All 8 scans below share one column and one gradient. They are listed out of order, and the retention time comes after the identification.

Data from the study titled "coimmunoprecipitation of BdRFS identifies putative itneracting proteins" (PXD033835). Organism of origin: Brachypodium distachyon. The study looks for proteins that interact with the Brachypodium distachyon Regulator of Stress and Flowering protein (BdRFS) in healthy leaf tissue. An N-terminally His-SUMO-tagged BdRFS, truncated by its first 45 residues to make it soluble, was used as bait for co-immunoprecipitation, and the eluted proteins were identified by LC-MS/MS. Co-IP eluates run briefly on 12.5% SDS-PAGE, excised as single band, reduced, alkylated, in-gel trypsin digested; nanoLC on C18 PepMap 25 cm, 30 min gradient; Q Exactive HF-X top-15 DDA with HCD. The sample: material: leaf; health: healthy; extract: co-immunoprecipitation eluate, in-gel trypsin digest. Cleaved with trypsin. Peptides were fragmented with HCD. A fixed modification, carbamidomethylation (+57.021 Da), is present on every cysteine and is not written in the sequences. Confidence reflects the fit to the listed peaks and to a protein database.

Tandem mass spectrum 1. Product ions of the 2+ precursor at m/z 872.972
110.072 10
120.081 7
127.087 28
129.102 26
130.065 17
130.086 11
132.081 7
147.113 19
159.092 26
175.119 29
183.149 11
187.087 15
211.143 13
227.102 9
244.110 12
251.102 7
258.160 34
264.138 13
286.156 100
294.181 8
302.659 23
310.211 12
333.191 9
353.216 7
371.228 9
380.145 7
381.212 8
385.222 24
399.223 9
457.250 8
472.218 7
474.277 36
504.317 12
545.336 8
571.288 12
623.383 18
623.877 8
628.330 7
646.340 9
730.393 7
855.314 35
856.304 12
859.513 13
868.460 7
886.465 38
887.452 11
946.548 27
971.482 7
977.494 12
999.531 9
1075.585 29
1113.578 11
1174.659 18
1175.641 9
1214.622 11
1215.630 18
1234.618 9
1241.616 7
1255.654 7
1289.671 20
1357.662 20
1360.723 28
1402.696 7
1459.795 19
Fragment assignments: 147.113 -> y1 +K, 294.181 -> y2 +F, 504.317 -> y4 +PL, 859.513 -> y8, 946.548 -> y9 +S, 1075.585 -> y10 +E, 1174.659 -> y11 +V, 1289.671 -> y12 +D, 1360.723 -> y13 +A, 1459.795 -> y14 +V, 730.393 -> y14++, 286.156 -> b2 +VW, 385.222 -> b3 +V, 571.288 -> b5 +AD, 1241.616 -> b12, 129.102 -> y1-H2O, 130.086 -> y1-NH3, 258.160 -> a2, 183.149 -> int. PL-CO, 211.143 -> int. PL, 472.218 -> int. WVAD, 120.081 -> immonium F, 159.092 -> immonium W
Best hit: VWVADVESGAARPLFK
Confidence in the match: 0.99
Retention time: 22.7 min

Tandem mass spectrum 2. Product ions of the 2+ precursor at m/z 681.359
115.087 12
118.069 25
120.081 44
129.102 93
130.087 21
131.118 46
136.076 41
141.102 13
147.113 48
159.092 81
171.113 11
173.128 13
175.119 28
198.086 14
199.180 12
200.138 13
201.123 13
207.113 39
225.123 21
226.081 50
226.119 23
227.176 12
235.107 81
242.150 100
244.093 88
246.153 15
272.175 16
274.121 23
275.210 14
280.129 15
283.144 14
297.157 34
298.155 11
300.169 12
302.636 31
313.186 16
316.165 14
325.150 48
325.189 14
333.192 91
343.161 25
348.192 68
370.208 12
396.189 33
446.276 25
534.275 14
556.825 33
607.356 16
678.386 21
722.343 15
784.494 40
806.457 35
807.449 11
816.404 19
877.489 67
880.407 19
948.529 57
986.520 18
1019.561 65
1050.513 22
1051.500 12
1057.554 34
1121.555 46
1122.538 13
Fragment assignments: 175.119 -> y1 +R, 246.153 -> y2 +A, 607.356 -> y5 +TFL, 678.386 -> y6 +A, 806.457 -> y7 +Q, 877.489 -> y8 +A, 948.529 -> y9 +A, 1019.561 -> y10 +A, 244.093 -> b2 +EN, 343.161 -> b3 +V, 226.081 -> b2-H2O, 325.150 -> b3-H2O, 396.189 -> b4-H2O, 242.150 -> int. VAA, 313.186 -> int. VAAA, 120.081 -> immonium F
Best hit: ENVAAAQATFLAR
Confidence in the match: 0.90
Retention time: 18.5 min

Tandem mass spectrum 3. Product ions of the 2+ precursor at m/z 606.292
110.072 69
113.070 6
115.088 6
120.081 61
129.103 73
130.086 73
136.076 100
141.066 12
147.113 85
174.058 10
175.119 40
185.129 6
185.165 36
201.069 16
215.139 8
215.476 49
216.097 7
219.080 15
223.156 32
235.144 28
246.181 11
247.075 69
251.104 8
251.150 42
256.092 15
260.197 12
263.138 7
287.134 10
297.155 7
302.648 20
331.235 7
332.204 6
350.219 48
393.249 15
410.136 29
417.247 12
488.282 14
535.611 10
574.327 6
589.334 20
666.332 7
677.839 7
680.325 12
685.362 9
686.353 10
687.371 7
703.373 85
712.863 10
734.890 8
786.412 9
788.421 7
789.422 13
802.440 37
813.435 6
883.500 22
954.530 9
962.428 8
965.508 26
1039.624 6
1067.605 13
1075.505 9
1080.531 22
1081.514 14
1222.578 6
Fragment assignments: 175.119 -> y1 +R, 417.247 -> y3 +LE, 488.282 -> y4 +A, 589.334 -> y5 +T, 703.373 -> y6 +N, 802.440 -> y7 +V, 965.508 -> y8 +Y, 1080.531 -> y9 +D, 247.075 -> b2 +MD, 410.136 -> b3 +Y, 287.134 -> y2-NH3, 685.362 -> y6-H2O, 686.353 -> y6-NH3, 219.080 -> a2, 136.076 -> immonium Y
Best hit: MDYVNTALER
Confidence in the match: 0.99
Retention time: 16.3 min

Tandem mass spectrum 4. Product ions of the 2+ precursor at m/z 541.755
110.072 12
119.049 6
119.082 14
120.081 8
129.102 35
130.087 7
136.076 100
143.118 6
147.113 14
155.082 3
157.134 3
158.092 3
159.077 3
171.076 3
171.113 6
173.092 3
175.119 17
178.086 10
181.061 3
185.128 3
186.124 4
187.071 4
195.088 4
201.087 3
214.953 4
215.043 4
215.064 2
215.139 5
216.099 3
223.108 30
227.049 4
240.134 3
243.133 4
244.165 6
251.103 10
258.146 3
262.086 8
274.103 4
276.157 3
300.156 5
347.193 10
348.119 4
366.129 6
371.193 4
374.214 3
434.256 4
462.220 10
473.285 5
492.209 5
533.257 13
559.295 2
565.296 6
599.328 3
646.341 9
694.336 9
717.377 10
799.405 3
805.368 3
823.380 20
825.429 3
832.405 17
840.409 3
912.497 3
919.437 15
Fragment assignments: 147.113 -> y1 +K, 276.157 -> y2 +E, 347.193 -> y3 +A, 462.220 -> y4 +D, 533.257 -> y5 +A, 646.341 -> y6 +L, 717.377 -> y7 +A, 832.405 -> y8 +D, 919.437 -> y9 +S, 251.103 -> b2 +YS, 366.129 -> b3 +D, 129.102 -> y1-H2O, 130.087 -> y1-NH3, 258.146 -> y2-H2O, 348.119 -> b3-H2O, 223.108 -> a2, 157.134 -> int. AL-CO, 159.077 -> int. DA-CO, 173.092 -> int. AE-CO, 185.128 -> int. AL, 187.071 -> int. DA, 201.087 -> int. AE, 274.103 -> int. SDA, 300.156 -> int. DAL, 371.193 -> int. DALA, 136.076 -> immonium Y
Best hit: YSDALADAEK
Confidence in the match: 0.99
Retention time: 9.0 min

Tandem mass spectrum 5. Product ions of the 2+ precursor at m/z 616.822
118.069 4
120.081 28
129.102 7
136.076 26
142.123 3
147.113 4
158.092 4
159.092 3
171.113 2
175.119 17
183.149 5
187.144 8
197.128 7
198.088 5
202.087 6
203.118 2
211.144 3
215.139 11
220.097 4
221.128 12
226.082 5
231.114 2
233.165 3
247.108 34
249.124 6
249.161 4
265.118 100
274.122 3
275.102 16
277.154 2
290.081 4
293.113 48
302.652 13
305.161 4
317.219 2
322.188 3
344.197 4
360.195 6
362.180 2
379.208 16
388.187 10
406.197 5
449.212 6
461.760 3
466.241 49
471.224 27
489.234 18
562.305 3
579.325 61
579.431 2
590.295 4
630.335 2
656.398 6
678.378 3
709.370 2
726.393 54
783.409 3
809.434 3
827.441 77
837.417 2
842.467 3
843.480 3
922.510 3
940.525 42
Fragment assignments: 175.119 -> y1 +R, 322.188 -> y2 +F, 379.208 -> y3 +G, 466.241 -> y4 +S, 579.325 -> y5 +L, 726.393 -> y6 +F, 827.441 -> y7 +T, 940.525 -> y8 +L, 293.113 -> b2 +EY, 406.197 -> b3 +L, 158.092 -> y1-NH3, 305.161 -> y2-NH3, 362.180 -> y3-NH3, 449.212 -> y4-NH3, 709.370 -> y6-NH3, 809.434 -> y7-H2O, 922.510 -> y8-H2O, 461.760 -> y8-H2O++, 275.102 -> b2-H2O, 388.187 -> b3-H2O, 489.234 -> b4-H2O, 265.118 -> a2, 187.144 -> int. LT-CO, 197.128 -> int. LT-H2O, 215.139 -> int. LT, 221.128 -> int. TF-CO, 231.114 -> int. TF-H2O, 249.124 -> int. TF, 249.161 -> int. YL-CO, 277.154 -> int. YL, 120.081 -> immonium F, 136.076 -> immonium Y
Best hit: EYLTFLSGFR
Confidence in the match: 0.99
Retention time: 29.1 min

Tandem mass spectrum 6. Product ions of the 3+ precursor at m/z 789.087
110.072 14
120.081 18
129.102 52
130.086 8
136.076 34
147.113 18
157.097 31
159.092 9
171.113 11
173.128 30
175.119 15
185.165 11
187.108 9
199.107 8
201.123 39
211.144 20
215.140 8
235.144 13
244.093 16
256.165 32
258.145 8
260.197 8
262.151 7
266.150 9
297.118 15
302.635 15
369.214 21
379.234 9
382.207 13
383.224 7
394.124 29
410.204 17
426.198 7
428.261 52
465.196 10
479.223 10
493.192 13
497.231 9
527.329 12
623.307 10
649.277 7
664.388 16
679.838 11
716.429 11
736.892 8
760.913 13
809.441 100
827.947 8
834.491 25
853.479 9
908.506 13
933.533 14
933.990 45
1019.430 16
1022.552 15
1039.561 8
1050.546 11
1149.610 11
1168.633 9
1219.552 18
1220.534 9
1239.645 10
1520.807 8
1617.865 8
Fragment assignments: 147.113 -> y1 +K, 260.197 -> y2 +I, 716.429 -> y8, 853.479 -> y9 +H, 1039.561 -> y10 +W, 1239.645 -> y12 +AE, 1520.807 -> y15 +PAL, 760.913 -> y15++, 1617.865 -> y16 +P, 809.441 -> y16++, 157.097 -> b2 +GV, 256.165 -> b3 +V, 649.277 -> b6 +YDD, 130.086 -> y1-NH3, 1022.552 -> y10-NH3, 129.102 -> a2, 266.150 -> int. PPA, 379.234 -> int. PPAL, 394.124 -> int. YDD, 493.192 -> int. VYDD, 110.072 -> immonium H, 136.076 -> immonium Y, 159.092 -> immonium W
Best hit: GVVYDDVPPALAEWHGATGGLIK
Confidence in the match: 0.90
Retention time: 27.7 min

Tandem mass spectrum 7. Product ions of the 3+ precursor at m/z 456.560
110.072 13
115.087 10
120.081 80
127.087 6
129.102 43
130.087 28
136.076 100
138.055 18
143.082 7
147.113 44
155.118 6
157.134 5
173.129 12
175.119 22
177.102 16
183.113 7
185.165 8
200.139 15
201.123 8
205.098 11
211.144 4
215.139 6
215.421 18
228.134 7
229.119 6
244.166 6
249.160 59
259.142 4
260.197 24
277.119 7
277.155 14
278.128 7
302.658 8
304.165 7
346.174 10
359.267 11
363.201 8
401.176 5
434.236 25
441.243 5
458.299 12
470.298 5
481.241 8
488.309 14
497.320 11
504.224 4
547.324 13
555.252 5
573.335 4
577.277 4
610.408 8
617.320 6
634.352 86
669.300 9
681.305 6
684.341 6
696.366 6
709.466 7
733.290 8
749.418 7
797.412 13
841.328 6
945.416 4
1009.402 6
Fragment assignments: 147.113 -> y1 +K, 260.197 -> y2 +I, 359.267 -> y3 +V, 488.309 -> y4 +E, 749.418 -> y7 +GGF, 504.224 -> b4, 733.290 -> b7 +DGG, 1009.402 -> b9 +FE, 129.102 -> y1-H2O, 130.087 -> y1-NH3, 470.298 -> y4-H2O, 555.252 -> b5-CH4SO, 401.176 -> int. RED, 120.081 -> immonium F
Best hit: AM[Oxidation]REDGGFEVIK
Confidence in the match: 0.99
Likely co-fragmented peptide: LYSIASTR, charge 2, m/z 455.75; its peaks: 175.119 -> y1, 277.155 -> b2, 363.201 -> y3, 434.236 -> y4, 547.324 -> y5, 634.352 -> y6, 797.412 -> y7
Retention time: 9.4 min

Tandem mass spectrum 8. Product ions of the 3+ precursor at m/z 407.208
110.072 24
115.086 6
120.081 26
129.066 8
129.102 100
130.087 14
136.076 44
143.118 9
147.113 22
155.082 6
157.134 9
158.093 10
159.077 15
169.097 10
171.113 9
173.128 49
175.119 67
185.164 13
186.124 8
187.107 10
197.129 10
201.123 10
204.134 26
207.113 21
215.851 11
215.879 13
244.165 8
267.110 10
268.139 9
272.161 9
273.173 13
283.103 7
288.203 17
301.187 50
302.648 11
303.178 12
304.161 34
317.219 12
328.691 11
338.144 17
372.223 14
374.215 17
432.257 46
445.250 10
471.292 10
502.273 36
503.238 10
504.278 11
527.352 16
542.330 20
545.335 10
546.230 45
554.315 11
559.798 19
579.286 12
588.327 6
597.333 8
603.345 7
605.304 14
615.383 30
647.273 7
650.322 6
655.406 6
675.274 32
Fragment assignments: 175.119 -> y1 +R, 304.161 -> y2 +E, 432.257 -> y3 +K, 545.335 -> y4 +L, 273.173 -> y4++, 268.139 -> b2 +[Gln->pyro-Glu]-QR, 546.230 -> b4 +YD, 675.274 -> b5 +E, 338.144 -> b5++, 158.093 -> y1-NH3, 328.691 -> y5-H2O++, 647.273 -> a5, 136.076 -> immonium Y
Best hit: [Gln->pyro-Glu]-QRYDELKER
Confidence in the match: 0.99
Retention time: 6.7 min